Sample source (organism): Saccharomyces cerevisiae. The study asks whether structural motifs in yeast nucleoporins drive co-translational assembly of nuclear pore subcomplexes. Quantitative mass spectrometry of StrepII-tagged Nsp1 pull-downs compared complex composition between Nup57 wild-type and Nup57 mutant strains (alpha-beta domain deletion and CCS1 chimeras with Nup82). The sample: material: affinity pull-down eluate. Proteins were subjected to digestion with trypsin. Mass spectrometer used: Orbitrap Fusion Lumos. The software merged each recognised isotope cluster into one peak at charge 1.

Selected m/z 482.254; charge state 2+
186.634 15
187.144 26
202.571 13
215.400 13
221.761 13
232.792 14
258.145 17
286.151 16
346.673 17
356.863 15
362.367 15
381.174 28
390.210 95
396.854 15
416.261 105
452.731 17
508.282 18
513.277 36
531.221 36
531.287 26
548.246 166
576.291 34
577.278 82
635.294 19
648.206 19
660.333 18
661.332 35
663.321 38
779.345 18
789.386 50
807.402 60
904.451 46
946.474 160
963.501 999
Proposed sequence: RFEDLQR
Confidence: near certain, 99%
Other contenders: nothing close
Elemental formula: C41H66N14O13; Calculated monoisotopic mass: 962.4934 Da; Backbone bonds with an ion: 6 of 6; Species: Saccharomyces cerevisiae; Measured neutral mass: 962.493 Da; Residues whose order the peaks leave open: none
Fragment assignments:
- p, 963.501
- b4, 548.246
- y3, 416.261
- y6, 807.402
- b6, 789.386
- b4-NH3, 531.221
- y4-H2O, 513.277
- b5, 661.332
- y4, 531.287
- y5, 660.333
- y2-NH3, 286.151